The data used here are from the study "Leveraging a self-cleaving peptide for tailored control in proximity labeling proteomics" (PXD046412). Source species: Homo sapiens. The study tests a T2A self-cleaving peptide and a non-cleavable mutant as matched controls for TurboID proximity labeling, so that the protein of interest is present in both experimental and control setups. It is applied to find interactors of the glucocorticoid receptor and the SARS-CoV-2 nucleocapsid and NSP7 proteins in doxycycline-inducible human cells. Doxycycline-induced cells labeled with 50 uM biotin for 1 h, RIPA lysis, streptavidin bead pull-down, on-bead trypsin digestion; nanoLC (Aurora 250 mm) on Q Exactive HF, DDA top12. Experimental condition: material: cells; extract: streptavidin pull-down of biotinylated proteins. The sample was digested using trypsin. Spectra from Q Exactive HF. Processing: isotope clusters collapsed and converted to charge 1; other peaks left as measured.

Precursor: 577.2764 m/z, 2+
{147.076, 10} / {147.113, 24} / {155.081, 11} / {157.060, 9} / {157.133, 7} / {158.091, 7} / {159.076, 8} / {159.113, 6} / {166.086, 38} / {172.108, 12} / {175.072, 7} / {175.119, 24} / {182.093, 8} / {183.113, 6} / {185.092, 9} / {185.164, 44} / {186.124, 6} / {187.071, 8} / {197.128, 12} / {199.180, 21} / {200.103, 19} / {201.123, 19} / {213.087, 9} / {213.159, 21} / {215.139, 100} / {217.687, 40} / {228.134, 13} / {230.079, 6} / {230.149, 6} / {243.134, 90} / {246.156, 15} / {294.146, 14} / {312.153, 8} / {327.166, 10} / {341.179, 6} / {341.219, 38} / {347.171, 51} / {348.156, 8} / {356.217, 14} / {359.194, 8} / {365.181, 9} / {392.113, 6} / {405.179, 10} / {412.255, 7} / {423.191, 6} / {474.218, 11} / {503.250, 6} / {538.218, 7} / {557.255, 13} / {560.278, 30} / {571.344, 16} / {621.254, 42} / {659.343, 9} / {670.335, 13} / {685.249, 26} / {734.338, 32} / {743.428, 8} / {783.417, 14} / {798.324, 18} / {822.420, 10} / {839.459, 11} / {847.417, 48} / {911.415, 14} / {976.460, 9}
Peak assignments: {"y1+ +K": 147.113, "y2+ +M(+15.99)": 294.146, "y3+ +E": 423.191, "y4+ +D": 538.218, "y5+ +M(+15.99)": 685.249, "y6+ +I": 798.324, "y7+ +L": 911.415, "b2+ +LE": 243.134, "b3+ +L": 356.217, "y2-CH4SO+": 230.149, "y3-CH4SO+": 359.194, "y3-H2O+": 405.179, "y4-CH4SO+": 474.218, "y5-CH4SO+": 621.254, "y6-CH4SO+": 734.338, "y7-CH4SO+": 847.417, "y8-CH4SO+": 976.460, "a2+": 215.139, "internal M(+15.99)DE": 392.113, "internal ELIM(+15.99)": 503.250}
Assignment: LELIM(+15.99)DEM(+15.99)K
How sure: confident, 99%
Chemical formula: C48H84N10O18S2 | Theoretical neutral mass: 1152.5406 Da | Error: -2.1 ppm | Share of listed intensity explained: 43% | From protein: Pumilio homolog 3 (PUM3, Q15397) | Protein positions: 302-310 | Taxon: Homo sapiens | Precursor neutral mass: 1152.538 Da | Order taken from the database: L1-E2